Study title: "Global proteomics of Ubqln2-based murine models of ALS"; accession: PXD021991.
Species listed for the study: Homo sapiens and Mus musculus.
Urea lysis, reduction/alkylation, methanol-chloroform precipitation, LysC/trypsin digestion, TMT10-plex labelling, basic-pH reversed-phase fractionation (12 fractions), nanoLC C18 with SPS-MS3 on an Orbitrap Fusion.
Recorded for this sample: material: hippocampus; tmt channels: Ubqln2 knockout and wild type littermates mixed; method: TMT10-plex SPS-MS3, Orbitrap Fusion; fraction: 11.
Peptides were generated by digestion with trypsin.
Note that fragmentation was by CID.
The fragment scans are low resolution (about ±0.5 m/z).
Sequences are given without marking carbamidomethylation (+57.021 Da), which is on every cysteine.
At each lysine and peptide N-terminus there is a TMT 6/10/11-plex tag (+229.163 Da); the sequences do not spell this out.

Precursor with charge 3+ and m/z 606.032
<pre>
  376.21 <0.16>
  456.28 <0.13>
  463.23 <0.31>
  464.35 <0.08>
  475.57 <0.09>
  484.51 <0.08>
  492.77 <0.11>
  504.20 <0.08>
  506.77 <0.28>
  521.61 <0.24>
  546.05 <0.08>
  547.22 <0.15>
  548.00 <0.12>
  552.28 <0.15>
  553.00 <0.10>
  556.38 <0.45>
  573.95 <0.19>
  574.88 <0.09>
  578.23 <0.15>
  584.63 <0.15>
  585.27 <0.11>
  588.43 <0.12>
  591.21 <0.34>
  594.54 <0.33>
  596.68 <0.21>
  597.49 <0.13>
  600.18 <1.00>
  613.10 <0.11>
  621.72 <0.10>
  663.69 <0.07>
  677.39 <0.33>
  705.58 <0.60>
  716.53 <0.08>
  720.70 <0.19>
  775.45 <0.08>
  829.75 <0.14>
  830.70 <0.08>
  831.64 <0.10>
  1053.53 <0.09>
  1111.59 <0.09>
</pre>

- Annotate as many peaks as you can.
  376.21 = y(1), 463.23 = y(2), 591.21 = y(3), 705.58 = y(4), 456.28 = b(6)^2+, 506.77 = b(7)^2+, 1111.59 = b(8), 556.38 = b(8)^2+, 677.39 = b(10)^2+, 720.70 = b(11)^2+, 585.27 = a(3), 613.10 = b(9)^2+ or b(3), 600.18 = p-H2O^3+, 464.35 = y(2) isotope

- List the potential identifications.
  RVQALNTVNQSK
Confidence in the match: high, 99%
Other contenders: none found

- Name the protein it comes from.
  SH3 and PX domain-containing protein 2A (SH3PXD2A, Q5TCZ1, Homo sapiens), residues 932 to 943 (shared; other genes: 1).

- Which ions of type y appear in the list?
  y1, y2, y3 and y4.

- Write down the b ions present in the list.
  b6, b7, b8, b10 and b11.